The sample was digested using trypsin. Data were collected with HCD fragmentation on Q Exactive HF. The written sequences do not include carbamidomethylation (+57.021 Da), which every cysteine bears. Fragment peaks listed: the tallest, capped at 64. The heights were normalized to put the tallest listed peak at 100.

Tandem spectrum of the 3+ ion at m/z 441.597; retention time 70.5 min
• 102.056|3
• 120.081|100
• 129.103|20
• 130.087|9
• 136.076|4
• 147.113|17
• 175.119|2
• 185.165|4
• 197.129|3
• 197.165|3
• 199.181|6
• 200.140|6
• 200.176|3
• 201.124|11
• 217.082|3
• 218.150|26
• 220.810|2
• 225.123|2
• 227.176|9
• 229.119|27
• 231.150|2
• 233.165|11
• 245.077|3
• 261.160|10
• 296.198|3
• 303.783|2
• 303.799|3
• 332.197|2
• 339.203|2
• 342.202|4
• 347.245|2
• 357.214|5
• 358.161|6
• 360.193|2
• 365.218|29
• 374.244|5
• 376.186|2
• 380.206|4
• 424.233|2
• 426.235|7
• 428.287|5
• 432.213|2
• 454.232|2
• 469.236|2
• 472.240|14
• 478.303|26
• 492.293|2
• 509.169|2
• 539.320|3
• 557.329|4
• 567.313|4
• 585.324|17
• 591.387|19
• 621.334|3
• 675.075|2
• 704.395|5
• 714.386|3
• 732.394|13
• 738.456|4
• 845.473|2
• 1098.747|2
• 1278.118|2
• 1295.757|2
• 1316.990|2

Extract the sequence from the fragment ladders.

The precursor's neutral mass is 1321.769 Da, given m/z 441.597 and charge 3+.

y series from the C-terminal end, starting value H2O + H+ (19.018):
y1 147.113: +128.095 = K
y2 218.150: +71.037 = A
y3 365.218: +147.068 = F
y4 478.303: +113.085 = L/I
y5 591.387: +113.084 = L/I
y6 738.456: +147.069 = F
Delta (MH+ - last y): 584.32 = an unread stretch

From the N-terminus, the b series, with one proton (1.007) as its origin:
b? 357.214: +356.207 = an unread stretch
b? 472.240: +115.026 = D
b? 585.324: +113.084 = L/I
b? 732.394: +147.070 = F
b? 845.473: +113.079 = L/I

Partial sequence: <356.207>DLFLLFAK. Mass does not tell L from I, so L stands for either.

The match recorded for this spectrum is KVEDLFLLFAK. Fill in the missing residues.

356.207 Da is KVE, whose residues add up to 356.206.
Peptide mass: 1321.765 Da (calculated).

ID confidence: 99%
What each peak is: 147.11 -> y1, 218.15 -> y2, 365.22 -> y3, 478.30 -> y4, 591.39 -> y5, 296.20 -> y5 2+, 738.46 -> y6, 357.21 -> b3, 472.24 -> b4, 585.32 -> b5, 732.39 -> b6, 845.47 -> b7, 129.10 -> y1-H2O, 130.09 -> y1-NH3, 200.14 -> y2-H2O, 201.12 -> y2-NH3, 339.20 -> b3-H2O, 454.23 -> b4-H2O, 567.31 -> b5-H2O, 714.39 -> b6-H2O, 200.18 -> a2, 557.33 -> a5, 704.40 -> a6, 199.18 -> int LL-CO, 217.08 -> int ED-CO, 227.18 -> int LL, 229.12 -> int VE, 233.17 -> int LF-CO, 245.08 -> int ED, 261.16 -> int LF, 332.20 -> int LFA, 358.16 -> int EDL, 374.24 -> int LFL, 376.19 -> int DLF, 102.06 -> E immonium, 120.08 -> F immonium